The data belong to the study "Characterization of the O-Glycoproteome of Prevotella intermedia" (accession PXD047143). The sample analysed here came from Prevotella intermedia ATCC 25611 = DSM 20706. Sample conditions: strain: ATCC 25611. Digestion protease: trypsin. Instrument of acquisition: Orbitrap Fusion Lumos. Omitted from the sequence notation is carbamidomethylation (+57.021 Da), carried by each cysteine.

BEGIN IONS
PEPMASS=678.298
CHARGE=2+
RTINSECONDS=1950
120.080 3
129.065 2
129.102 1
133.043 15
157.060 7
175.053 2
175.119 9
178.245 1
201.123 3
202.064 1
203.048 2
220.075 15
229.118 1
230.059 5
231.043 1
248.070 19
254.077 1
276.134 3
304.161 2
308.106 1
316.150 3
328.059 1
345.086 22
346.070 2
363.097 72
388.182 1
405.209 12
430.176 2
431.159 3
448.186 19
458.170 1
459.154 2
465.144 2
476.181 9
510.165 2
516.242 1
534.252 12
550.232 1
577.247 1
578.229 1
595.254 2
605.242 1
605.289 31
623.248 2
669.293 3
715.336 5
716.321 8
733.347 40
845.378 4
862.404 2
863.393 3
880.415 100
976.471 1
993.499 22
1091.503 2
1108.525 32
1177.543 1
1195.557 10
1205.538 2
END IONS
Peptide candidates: {"CSDIFQAETER": "secure, 99%"}
Modifications: only the fixed ones; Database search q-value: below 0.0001; Taxon: Prevotella intermedia; Residues whose order the peaks leave open: none
Marked peaks: 880.415 y7 | 363.097 b3 | 733.347 y6 | 1108.525 y9 | 605.289 y5 | 345.086 b3-H2O | 993.499 y8 | 448.186 a4 | 248.070 b2 | 133.043 a1 | 220.075 a2 | 405.209 y3 | 534.252 y4 | 1195.557 y10 | 476.181 b4 | 175.119 y1 | 716.321 y6-NH3 | 230.059 b2-H2O | 715.336 y6-H2O | 669.293 parent-H2O²⁺ | 863.393 y7-NH3 | 276.134 FQ internal | 201.123 DI-CO internal | 120.080 imm(F) | 316.150 SDI internal | 623.248 b5 | 304.161 y2 | 595.254 a5 | 1091.503 y9-NH3 | 862.404 y7-H2O | 1177.543 y10-H2O | 458.170 b4-H2O | 516.242 y4-H2O | 605.242 b5-H2O | 388.182 y3-NH3 | 229.118 DI internal | 976.471 y8-NH3